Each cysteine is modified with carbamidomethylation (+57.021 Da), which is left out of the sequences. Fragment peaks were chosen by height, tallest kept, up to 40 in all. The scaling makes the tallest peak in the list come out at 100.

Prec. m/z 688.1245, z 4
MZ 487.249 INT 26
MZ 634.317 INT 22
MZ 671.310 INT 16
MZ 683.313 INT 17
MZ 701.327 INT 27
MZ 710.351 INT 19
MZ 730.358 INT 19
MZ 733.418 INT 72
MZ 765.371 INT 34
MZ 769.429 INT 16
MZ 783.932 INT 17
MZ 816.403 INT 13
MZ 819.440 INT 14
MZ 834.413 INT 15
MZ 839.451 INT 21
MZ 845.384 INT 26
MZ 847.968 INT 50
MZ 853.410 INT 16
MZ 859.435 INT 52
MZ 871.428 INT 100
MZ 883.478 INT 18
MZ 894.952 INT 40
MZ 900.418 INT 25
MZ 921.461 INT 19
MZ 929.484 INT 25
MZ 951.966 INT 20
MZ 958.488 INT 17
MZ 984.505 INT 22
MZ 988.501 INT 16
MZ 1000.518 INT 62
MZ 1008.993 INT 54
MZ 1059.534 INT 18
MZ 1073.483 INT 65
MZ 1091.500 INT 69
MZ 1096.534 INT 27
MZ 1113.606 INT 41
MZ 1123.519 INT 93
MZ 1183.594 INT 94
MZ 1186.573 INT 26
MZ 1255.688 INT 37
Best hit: IHEYASIGLAGATPIAALAAKDEPLEK (very likely)
Modified residues: none
Monoisotopic mass: 2748.4698 Da
Intensity explained: 47%
Protein match: Succinate dehydrogenase [ubiquinone] cytochrome b small subunit (PPAR00522_LOCUS734, A0A7S0UJ94)
Protein positions: 21-47
Order not fixed by the main ion series: I1-S6, I7-G8, P14-I15, A20-K21, D22-K27
Fragment assignments: 871.428 (b8), 1183.594 (b12), 733.418 (y14++), 1000.518 (y9), 847.968 (y17++), 1113.606 (y10), 1255.688 (y12), 701.327 (b6), 929.484 (y8), 984.505 (b9), 839.451 (y17-NH3++), 730.358 (y6), 883.478 (y18++), 683.313 (b6-H2O), 783.932 (y15++), 853.410 (b8-H2O), 819.440 (y16++)

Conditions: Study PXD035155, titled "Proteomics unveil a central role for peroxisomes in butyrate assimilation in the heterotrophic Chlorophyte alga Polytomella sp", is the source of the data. The specimen is from Polytomella sp. SAG 198.80. Recorded for this sample: strain: SAG 198.80; material: cells; medium: HBP medium with butyrate (1 gC/L); time: exponential growth phase. The digestion used trypsin. Spectrometer: Q Exactive HF.